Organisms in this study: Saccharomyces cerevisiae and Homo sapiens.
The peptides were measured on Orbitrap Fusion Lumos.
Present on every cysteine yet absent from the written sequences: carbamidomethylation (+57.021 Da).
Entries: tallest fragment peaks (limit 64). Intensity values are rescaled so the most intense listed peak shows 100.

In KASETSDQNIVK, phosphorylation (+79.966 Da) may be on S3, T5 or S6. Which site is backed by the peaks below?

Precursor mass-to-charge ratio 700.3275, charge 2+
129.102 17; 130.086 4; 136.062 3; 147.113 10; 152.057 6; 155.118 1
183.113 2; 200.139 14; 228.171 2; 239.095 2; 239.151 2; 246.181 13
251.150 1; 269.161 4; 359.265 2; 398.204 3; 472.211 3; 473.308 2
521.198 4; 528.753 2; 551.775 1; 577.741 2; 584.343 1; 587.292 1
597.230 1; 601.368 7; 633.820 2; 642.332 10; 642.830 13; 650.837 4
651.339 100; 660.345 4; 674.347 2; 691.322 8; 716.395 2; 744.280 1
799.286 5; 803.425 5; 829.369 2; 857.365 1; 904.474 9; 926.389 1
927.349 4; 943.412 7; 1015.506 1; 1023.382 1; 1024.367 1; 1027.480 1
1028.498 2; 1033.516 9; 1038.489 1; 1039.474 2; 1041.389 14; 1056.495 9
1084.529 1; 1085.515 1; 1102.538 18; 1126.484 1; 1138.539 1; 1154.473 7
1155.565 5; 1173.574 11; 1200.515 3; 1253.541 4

Answer: S3 (KAS[Phospho]ETSDQNIVK). Ion evidence (y_8 at 904.474 and y_9 at 1033.516) fits S3, not T5. ion(s): y_7 at 803.425, y_8 at 904.474 and y_9 at 1033.516 | fits: S3 | does not fit: S6.

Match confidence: 0.99
What each peak is: {"p-H3PO4^2": 651.339, "y_10-H3PO4": 1102.538, "y_1-H2O": 129.102, "b_9": 1041.389, "b_2": 200.139, "y_2": 246.181, "y_11-H3PO4": 1173.574, "y_1": 147.113, "b_10-H3PO4": 1056.495, "y_9": 1033.516, "y_8": 904.474, "p-H2O^2": 691.322, "y_5": 601.368, "b_9-H3PO4": 943.412, "b_10": 1154.473, "b_11-H3PO4": 1155.565, "y_7": 803.425, "b_7": 799.286, "b_3-H3PO4": 269.161, "b_9^2": 521.198, "b_11": 1253.541, "b_8": 927.349, "y_1-NH3": 130.086, "y_10": 1200.515, "b_9-H3PO4^2": 472.211, "b_4-H3PO4": 398.204, "b_2-NH3": 183.113, "y_6": 716.395, "y_3": 359.265, "y_4": 473.308, "b_10-H3PO4^2": 528.753, "b_10^2": 577.741, "b_8-H3PO4": 829.369, "y_2-H2O": 228.171, "y_5-NH3": 584.343, "b_9-NH3": 1024.367, "y_9-H2O": 1015.506, "y_11-H3PO4^2": 587.292, "b_9-H2O": 1023.382, "b_5": 597.230, "a_10": 1126.484, "y_10-H3PO4^2": 551.775}